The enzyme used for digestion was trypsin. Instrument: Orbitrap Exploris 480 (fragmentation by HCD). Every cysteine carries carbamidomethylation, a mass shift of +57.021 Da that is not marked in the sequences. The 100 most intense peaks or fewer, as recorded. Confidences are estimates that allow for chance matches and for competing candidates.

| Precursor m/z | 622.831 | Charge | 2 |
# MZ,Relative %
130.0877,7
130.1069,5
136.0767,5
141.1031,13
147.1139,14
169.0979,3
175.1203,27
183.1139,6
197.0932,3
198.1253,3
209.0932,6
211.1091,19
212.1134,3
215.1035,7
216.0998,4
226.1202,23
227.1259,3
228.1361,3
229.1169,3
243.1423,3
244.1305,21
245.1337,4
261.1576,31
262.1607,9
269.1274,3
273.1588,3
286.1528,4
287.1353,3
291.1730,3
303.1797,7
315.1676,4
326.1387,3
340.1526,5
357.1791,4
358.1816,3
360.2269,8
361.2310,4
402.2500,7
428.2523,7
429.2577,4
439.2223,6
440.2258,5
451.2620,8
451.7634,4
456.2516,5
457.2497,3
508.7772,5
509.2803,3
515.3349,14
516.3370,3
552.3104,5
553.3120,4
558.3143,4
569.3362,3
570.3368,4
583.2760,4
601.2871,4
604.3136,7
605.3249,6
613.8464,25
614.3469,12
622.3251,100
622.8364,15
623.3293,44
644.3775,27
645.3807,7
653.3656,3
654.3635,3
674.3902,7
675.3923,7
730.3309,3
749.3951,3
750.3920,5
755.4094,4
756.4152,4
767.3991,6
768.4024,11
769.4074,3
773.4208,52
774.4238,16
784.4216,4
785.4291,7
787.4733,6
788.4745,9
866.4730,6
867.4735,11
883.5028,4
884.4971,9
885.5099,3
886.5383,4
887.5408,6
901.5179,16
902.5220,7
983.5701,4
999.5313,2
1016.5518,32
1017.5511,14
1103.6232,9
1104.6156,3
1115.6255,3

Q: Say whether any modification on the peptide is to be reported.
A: Yes, record acetylation on the N-terminus.

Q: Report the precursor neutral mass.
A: A neutral mass of 1243.647 Da follows from (m/z − 1.00728) × 2.

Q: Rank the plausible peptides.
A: (+42.01)-SVDKEELVQR, probability 0.99

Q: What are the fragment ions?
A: 175.12 (y1) | 211.11 (b2-H2O) | 212.11 (b2-H2O 13C) | 229.12 (b2) | 286.15 (y2-NH3) | 303.18 (y2) | 326.14 (b3-H2O) | 402.25 (y3) | 451.26 (y7++) | 451.76 (y7++ 13C) | 508.78 (y8++) | 509.28 (y8++ 13C) | 515.33 (y4) | 516.34 (y4 13C) | 558.31 (y9++) | 583.28 (b5-H2O) | 601.29 (b5) | 622.84 (precursor++) | 644.38 (y5) | 645.38 (y5 13C) | 730.33 (b6) | 755.41 (y6-H2O) | 756.42 (y6-H2O 13C) | 773.42 (y6) | 774.42 (y6 13C) | 883.50 (y7-H2O) | 884.50 (y7-NH3) | 901.52 (y7) | 902.52 (y7 13C) | 1016.55 (y8) | 1017.55 (y8 13C)

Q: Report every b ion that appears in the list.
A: b2, b5 and b6.